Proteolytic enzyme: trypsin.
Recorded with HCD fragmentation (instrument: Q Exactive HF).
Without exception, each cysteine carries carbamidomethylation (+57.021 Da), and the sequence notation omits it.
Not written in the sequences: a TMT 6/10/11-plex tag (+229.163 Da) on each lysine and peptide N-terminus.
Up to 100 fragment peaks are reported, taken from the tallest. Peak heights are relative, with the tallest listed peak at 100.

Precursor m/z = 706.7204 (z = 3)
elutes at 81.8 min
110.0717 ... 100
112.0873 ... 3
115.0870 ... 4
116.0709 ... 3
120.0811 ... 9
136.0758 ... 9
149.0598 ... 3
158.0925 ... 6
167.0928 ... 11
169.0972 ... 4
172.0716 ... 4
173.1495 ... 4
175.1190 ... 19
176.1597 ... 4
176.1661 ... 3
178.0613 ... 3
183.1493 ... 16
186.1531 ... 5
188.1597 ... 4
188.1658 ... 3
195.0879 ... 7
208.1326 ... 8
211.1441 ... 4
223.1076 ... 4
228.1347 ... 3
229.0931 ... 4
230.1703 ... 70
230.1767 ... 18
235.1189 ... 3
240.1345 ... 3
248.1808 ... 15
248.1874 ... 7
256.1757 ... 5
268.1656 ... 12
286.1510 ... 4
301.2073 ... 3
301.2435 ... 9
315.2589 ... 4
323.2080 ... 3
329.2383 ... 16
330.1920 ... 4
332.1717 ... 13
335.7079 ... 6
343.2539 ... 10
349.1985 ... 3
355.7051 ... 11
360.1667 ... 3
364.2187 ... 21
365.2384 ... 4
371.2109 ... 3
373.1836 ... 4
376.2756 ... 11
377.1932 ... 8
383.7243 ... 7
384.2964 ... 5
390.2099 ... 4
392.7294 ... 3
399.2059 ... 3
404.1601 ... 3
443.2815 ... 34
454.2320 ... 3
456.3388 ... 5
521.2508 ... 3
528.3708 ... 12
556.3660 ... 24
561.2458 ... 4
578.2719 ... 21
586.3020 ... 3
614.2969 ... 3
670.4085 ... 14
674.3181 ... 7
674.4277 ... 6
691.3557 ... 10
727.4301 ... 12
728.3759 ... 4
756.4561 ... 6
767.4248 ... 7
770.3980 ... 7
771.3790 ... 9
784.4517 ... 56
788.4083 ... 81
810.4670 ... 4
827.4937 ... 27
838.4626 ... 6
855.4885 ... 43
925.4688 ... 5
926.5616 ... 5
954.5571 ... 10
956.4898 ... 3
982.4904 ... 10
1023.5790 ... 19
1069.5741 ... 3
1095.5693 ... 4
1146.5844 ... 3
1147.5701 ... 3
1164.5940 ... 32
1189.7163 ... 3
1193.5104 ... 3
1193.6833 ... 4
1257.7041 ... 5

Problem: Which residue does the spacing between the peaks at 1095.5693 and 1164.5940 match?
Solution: Difference 69.0247, in line with serine (S) with dehydration (residue mass 69.0215).

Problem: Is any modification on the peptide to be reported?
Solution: Yes, this peptide has dehydration on S9.

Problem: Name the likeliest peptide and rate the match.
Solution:
1. VNINGGAVS(-h2o)LGHPIGMSGAR (confidence 0.90)

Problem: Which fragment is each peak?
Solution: 110.07 = imm(H); 788.41 = y8; 230.17 = tag ion; 784.45 = b6; 855.49 = b7; 443.28 = b2; 1164.59 = y12; 827.49 = a7; 556.37 = b3; 578.27 = y6; 175.12 = y1; 1023.58 = b9; 183.15 = PI-CO internal; 329.24 = b1; 670.41 = b4; 727.43 = b5; 528.37 = a3; 268.17 = PIG internal; 167.09 = GH-CO internal; 691.36 = y7; 954.56 = b8; 982.49 = y10; 301.24 = a1; 771.38 = y8-NH3; 377.19 = S(-h2o)LGH internal; 767.42 = b6-NH3; 770.40 = y8-H2O; 195.09 = GH internal; 838.46 = b7-NH3; 158.09 = y1-NH3; 756.46 = a6; 925.47 = y9; 926.56 = a8; 1193.68 = b11; 373.18 = y4-NH3; 561.25 = y6-NH3; 172.07 = NG internal; 169.10 = VS(-h2o) internal; 1095.57 = y11; 229.09 = NGG internal; 211.14 = PI internal; 286.15 = y3-NH3; 390.21 = y4; 228.13 = NI internal; 235.12 = HP internal; 112.09 = imm(R-NH3); 454.23 = y9-H2O^2; 1147.57 = y12-NH3; 521.25 = y5; 240.13 = AVS(-h2o) internal; 399.21 = PIGM internal; 1146.58 = y12-H2O